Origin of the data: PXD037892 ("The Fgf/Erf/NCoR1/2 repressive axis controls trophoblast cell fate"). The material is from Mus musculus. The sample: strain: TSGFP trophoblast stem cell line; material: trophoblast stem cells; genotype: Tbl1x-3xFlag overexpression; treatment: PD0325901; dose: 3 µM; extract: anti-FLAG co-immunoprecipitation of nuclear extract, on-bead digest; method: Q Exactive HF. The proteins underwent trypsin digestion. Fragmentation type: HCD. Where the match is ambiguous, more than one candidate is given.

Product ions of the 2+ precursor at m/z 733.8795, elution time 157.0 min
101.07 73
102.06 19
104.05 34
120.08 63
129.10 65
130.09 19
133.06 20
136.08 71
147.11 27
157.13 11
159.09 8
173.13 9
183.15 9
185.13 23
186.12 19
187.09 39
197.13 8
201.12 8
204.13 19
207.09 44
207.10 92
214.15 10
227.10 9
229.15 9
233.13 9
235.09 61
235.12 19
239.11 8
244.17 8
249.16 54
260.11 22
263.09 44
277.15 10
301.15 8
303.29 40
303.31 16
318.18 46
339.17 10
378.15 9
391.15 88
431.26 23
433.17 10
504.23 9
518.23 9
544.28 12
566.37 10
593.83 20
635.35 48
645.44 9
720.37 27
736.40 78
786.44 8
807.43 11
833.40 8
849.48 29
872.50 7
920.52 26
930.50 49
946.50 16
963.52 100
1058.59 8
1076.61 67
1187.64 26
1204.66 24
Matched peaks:
Imm-Q: 101.07
Imm-M: 104.05
Imm-F: 120.08
y1-H2O: 129.10
y1-NH3: 130.09
y1: 147.11
y2-H2O: 186.12
y2: 204.13
a2: 235.09
internal MQ: 260.11
b2: 263.09
y3-NH3: 301.15
y3: 318.18
b3: 391.15
y4: 431.26
b4: 504.23
y11-H2O 2+: 593.83
y6: 635.35
y7: 736.40
y8: 849.48
y9-NH3: 946.50
y9: 963.52
y10-H2O: 1058.59
y10: 1076.61
y11-NH3: 1187.64
y11: 1204.66
Likeliest peptide: MMQINLTGFLNGK [firm]
Calculated mass: 1465.7421 Da
Error: +1.6 ppm
Bonds covered: 10 of 12
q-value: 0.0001
Protein: Serine/arginine repetitive matrix protein 1 (Srrm1, Q52KI8)
Position in protein: 84-96
Organism: Mus musculus